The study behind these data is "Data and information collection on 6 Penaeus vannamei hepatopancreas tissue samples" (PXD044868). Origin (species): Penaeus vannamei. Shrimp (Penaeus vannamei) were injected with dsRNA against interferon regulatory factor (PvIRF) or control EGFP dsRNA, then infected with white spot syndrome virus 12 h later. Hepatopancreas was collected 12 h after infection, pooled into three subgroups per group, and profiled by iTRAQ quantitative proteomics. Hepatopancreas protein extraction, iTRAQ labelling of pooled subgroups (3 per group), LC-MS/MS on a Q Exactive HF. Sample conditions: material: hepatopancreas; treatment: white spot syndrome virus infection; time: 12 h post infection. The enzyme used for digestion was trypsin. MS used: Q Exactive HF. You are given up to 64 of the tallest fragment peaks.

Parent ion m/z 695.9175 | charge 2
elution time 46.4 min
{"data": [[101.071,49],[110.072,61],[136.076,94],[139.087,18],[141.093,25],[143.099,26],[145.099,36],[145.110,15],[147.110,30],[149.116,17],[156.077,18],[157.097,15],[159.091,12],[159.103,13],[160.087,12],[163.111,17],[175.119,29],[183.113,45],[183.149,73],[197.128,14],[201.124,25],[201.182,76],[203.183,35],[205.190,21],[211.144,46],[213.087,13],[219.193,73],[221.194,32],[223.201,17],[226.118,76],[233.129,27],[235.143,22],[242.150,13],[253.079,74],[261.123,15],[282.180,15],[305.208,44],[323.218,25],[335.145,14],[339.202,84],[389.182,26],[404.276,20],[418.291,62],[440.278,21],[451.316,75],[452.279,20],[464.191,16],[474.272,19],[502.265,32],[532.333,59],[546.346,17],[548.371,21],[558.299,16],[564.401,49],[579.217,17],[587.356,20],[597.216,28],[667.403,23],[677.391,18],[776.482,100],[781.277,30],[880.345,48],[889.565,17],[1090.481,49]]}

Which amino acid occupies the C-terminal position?
Lysine, K.

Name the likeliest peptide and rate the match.
YPQLLPDIK(itraq8)
Chance of being right: 0.99
Also possible: nothing close

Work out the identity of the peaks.
y(1) 451.32
y(2) 564.40
y(4) 776.48
y(5) 889.57
b(2) 261.12
b(3) 389.18
b(4) 502.27
a(2) 233.13
a(4) 474.27
internal-PQL 339.20
immonium Q 101.07
immonium Y 136.08